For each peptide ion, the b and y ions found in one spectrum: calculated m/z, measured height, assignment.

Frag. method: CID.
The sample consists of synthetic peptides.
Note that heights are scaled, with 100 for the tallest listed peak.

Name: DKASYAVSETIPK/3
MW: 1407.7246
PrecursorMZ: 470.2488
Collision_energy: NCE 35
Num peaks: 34
147.113 6 y1
158.087 1 b3++
179.128 1 y3++
244.129 45 b2
244.166 45 y2
283.134 2 b5++
294.174 2 y5++
315.166 3 b3
318.653 14 b6++
337.690 36 y6++
357.250 13 y3
368.187 54 b7++
387.224 31 y7++
411.703 34 b8++
422.742 11 y8++
458.297 59 y4
476.225 5 b9++
504.274 5 y9++
526.748 16 b10++
565.262 21 b5
583.290 100 b11++
583.309 100 y11++
587.340 24 y5
631.817 13 b12++
636.299 51 b6
647.356 2 y12++
674.372 75 y6
735.367 18 b7
773.440 11 y7
822.399 1 b8
844.477 1 y8
951.442 1 b9
1052.490 1 b10
1094.573 1 y10

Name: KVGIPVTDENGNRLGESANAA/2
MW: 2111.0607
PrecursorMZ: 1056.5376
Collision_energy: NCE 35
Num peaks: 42
398.276 7 b4
433.204 1 y5
495.329 1 b5
527.282 2 b10++
530.263 1 y11++
562.247 2 y6
587.284 1 y12++
594.397 4 b6
619.268 1 y7
695.445 2 b7
709.319 5 y14++
732.352 1 y8
747.407 2 b14++
759.843 1 y15++
809.377 1 y16++
810.472 13 b8
840.439 8 b16++
857.903 7 y17++
888.453 2 y9
914.445 100 y18++
919.474 4 b18++
939.515 14 b9
976.495 3 b19++
992.490 23 y20++
1002.496 13 y10
1012.014 30 b20++
1059.518 1 y11
1110.579 1 b11
1173.561 8 y12
1224.622 1 b12
1302.603 16 y13
1380.723 4 b13
1417.630 4 y14
1493.807 2 b14
1518.678 8 y15
1550.828 1 b15
1617.746 2 y16
1679.871 1 b16
1714.799 48 y17
1827.883 1 y18
1837.940 1 b18
1884.905 1 y19

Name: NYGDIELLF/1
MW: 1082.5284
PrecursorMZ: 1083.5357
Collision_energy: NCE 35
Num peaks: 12
335.135 1 b3
392.254 1 y3
450.162 4 b4
521.297 2 y4
563.246 6 b5
634.381 1 y5
692.289 13 b6
749.408 1 y6
805.373 42 b7
806.429 3 y7
918.457 100 b8
969.493 2 y8

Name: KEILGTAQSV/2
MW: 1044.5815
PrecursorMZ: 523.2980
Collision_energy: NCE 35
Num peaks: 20
205.118 50 y2
258.145 7 b2
271.171 1 b5++
333.177 14 y3
357.213 2 b7++
371.229 62 b3
404.214 28 y4
421.243 15 b8++
464.759 100 b9++
484.313 98 b4
505.262 72 y5
541.334 16 b5
562.283 71 y6
642.382 52 b6
675.367 62 y7
713.419 26 b7
788.451 7 y8
841.478 92 b8
917.494 1 y9
928.510 19 b9

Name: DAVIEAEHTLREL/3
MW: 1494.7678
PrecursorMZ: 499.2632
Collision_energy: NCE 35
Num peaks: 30
187.071 12 b2
209.126 1 y3++
261.145 1 y2
265.668 1 y4++
286.140 14 b3
316.192 1 y5++
384.722 1 y6++
399.224 5 b4
417.246 2 y3
449.243 4 y7++
483.730 1 b9++
484.762 4 y8++
530.330 1 y4
540.272 4 b10++
599.304 1 b6
605.825 100 y10++
618.323 5 b11++
631.377 1 y5
655.359 52 y11++
682.844 25 b12++
690.878 1 y12++
728.346 1 b7
768.436 1 y6
865.405 1 b8
897.479 1 y7
966.453 1 b9
968.516 1 y8
1097.559 1 y9
1210.643 1 y10
1235.638 1 b11

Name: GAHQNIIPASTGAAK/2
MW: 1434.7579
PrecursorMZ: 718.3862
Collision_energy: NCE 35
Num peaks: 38
218.150 1 y2
266.125 11 b3
289.187 1 y3
303.166 1 y7++
346.208 2 y4
351.693 1 y8++
367.701 1 b7++
394.183 11 b4
408.235 1 y9++
416.227 1 b8++
447.256 3 y5
495.262 1 b10++
508.226 10 b5
521.798 1 y11++
534.288 5 y6
545.786 1 b11++
574.296 2 b12++
585.828 1 y12++
605.325 6 y7
609.815 2 b13++
621.310 40 b6
645.333 5 b14++
654.357 66 y13++
689.875 5 y14++
702.378 100 y8
734.394 45 b7
815.462 59 y9
831.447 2 b8
902.484 3 b9
928.546 18 y10
989.516 2 b10
1042.589 33 y11
1090.564 1 b11
1147.585 1 b12
1170.648 15 y12
1218.623 3 b13
1289.660 3 b14
1307.707 1 y13